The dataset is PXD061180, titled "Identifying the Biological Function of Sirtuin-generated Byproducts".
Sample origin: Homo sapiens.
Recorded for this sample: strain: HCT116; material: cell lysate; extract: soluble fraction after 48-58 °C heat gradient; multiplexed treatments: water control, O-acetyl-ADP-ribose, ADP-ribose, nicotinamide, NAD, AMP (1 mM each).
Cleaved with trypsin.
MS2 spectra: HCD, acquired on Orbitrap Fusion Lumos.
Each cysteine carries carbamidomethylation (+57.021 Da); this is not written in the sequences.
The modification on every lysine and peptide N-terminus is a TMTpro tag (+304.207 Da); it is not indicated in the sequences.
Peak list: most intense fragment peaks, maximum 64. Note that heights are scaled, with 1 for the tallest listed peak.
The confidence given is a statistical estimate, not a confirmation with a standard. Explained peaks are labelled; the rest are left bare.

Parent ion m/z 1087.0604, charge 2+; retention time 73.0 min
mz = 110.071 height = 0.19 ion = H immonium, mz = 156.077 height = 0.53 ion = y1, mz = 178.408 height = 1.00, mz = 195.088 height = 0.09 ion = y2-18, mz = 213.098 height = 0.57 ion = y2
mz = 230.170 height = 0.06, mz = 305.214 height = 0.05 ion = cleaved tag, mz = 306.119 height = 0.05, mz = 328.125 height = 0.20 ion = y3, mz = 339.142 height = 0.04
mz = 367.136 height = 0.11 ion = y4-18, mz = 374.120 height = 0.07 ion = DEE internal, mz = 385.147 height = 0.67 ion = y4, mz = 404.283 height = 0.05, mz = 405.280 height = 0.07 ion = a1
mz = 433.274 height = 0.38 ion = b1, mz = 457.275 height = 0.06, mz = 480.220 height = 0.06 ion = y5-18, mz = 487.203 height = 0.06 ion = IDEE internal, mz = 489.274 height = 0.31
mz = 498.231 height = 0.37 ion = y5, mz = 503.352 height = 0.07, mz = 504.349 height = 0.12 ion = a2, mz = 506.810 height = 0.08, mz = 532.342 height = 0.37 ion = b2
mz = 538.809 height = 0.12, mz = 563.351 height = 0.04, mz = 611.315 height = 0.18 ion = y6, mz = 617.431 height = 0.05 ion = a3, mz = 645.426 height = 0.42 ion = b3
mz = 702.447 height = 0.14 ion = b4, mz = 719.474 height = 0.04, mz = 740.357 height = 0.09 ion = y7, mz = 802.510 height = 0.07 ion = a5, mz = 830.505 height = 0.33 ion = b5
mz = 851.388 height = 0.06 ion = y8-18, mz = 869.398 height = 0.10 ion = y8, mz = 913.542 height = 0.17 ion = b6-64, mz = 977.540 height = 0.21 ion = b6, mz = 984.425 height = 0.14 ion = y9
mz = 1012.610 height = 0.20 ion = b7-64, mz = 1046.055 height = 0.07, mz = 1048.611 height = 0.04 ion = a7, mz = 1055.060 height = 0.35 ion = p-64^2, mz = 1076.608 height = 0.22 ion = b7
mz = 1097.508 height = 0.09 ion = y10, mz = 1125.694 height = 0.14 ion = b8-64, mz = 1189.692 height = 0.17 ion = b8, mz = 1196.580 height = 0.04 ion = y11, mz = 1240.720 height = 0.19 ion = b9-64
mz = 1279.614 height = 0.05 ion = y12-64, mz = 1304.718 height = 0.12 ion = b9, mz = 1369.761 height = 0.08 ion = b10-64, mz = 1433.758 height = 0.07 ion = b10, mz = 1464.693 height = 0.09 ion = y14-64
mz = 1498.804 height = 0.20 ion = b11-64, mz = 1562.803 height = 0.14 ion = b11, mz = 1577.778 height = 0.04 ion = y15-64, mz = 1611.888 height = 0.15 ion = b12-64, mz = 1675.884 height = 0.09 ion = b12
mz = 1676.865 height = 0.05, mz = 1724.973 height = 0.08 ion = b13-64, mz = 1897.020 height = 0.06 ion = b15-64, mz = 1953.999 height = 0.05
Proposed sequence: QVLGQM(ox)VIDEELLGDGH (0.99)
Mods: oxidation on M6; Chemical formula: C87[13C]7H154N22[15N]2O32S; Monoisotopic mass: 2172.1057 Da; Error: +0.2 ppm; Matched intensity: 80%; Bonds covered: 16 of 16; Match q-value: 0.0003; From protein: Proteasome subunit beta type-4 (PSMB4, P28070); Position in protein: 110-126; Observed mass: 2172.106 Da; Order taken from the database: none